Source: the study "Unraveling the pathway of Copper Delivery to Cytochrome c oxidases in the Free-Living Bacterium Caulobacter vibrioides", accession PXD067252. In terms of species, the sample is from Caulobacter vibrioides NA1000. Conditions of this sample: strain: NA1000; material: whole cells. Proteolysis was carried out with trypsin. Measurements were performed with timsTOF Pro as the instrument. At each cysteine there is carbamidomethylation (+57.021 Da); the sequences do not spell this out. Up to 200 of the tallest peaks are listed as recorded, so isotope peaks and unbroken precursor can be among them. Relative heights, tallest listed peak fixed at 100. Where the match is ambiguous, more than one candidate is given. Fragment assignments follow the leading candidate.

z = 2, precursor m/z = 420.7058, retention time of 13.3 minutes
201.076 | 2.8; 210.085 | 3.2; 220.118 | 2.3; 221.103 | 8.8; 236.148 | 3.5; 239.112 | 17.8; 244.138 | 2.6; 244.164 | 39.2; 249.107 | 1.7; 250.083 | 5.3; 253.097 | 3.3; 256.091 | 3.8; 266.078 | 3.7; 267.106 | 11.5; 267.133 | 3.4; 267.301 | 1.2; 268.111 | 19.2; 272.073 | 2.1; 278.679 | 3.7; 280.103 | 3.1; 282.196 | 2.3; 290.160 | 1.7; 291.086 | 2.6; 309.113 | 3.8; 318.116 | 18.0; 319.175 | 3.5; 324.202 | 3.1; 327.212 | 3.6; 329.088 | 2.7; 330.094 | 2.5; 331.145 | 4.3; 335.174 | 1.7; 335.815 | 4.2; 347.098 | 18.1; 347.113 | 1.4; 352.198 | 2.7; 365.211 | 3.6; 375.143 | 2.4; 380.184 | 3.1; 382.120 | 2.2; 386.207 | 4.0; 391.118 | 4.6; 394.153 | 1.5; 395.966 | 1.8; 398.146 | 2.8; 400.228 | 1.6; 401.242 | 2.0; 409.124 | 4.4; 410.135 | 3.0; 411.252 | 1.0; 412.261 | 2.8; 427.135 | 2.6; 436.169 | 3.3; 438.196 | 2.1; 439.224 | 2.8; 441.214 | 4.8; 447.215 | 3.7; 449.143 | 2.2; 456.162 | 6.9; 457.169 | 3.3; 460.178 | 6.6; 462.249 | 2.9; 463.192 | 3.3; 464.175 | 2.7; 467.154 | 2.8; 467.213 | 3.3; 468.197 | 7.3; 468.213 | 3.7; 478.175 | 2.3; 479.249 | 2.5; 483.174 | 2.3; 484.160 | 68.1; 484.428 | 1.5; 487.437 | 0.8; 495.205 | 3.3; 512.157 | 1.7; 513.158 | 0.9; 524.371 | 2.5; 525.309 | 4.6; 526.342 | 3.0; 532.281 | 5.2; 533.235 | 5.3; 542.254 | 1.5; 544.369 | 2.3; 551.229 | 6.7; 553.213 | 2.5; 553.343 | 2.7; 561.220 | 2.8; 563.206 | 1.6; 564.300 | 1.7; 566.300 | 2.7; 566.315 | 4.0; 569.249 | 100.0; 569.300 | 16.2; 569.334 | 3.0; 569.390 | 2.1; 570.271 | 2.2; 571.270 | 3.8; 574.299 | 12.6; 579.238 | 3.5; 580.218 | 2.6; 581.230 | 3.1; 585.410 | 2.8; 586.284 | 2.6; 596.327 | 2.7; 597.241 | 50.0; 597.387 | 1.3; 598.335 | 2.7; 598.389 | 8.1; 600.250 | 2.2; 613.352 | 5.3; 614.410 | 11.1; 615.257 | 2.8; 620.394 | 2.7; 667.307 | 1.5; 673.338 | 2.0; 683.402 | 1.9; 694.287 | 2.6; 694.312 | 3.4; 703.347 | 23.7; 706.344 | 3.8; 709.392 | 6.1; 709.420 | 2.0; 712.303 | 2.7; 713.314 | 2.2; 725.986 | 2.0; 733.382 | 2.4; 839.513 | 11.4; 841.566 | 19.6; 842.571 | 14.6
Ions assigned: 244.164 (y2), 574.299 (y5), 703.347 (y6), 267.106 (b2), 427.135 (b3), 484.160 (b4), 597.241 (b5), 694.287 (b6), 409.124 (b3-H2O), 579.238 (b5-H2O), 239.112 (a2), 456.162 (a4), 569.249 (a5), 329.088 (internal ECG-H2O), 347.098 (internal ECG), 457.169 (a4 isotope)
Call: HECGLPK
Conf.: 0.98
Close rivals: none
Modifications: only the fixed ones
Elemental formula: C35H57N11O11S
Explained intensity: 46%
Cleavages seen: 6 of 6
Observed mass: 839.397 Da
Order not fixed by the main ion series: none